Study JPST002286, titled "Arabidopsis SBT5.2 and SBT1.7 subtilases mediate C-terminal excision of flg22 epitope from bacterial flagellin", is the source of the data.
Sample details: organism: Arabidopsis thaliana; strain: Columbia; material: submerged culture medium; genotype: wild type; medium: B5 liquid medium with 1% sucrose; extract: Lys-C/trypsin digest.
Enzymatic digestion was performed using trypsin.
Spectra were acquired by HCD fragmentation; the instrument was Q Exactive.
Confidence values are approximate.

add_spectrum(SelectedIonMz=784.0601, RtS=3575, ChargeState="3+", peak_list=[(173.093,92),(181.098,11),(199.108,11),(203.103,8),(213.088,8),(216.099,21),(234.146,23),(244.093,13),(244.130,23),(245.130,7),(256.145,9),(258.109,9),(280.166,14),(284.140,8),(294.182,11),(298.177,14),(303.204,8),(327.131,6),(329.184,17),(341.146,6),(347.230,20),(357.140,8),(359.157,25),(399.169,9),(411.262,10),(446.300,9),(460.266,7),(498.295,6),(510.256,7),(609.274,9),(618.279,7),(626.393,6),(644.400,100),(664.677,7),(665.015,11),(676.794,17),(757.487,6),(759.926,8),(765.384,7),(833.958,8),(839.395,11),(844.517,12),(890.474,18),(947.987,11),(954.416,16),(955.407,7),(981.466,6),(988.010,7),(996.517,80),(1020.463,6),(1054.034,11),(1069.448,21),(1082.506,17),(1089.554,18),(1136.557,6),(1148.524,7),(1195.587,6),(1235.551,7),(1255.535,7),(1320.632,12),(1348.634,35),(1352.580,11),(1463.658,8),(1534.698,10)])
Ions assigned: 234.146: y2+, 347.230: y3+, 446.300: y4+, 644.400: y6+, 757.487: y7+, 844.517: y8+, 759.926: y13++, 890.474: y15++, 947.987: y16++, 996.517: y17++, 1054.034: y18++, 1089.554: y19++, 173.093: b2+, 244.130: b3+, 359.157: b4+, 626.393: y6-H2O+, 988.010: y17-NH3++, 341.146: b4-H2O+, 181.098: internal PT-H2O, 199.108: internal PT, 213.088: internal DP, 216.099: internal QS, 244.093: internal NE, 258.109: internal EQ, 280.166: internal SIP-H2O, 298.177: internal SIP, 327.131: internal PDN, 329.184: internal QSI, 411.262: internal IPTV, 498.295: internal PTVLS
Shortlist:
#1 TAADPDNFFRNEQSIPTVLSK, confident
PTMs: none; Formula: C103H160N28O35; Mass error: -0.7 ppm; Cleavages seen: 12 of 20; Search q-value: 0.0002; Measured neutral mass: 2349.158 Da; Stretches of unproven order: T1-A2, N7-F8, F9-Q13, P16-T17, S20-K21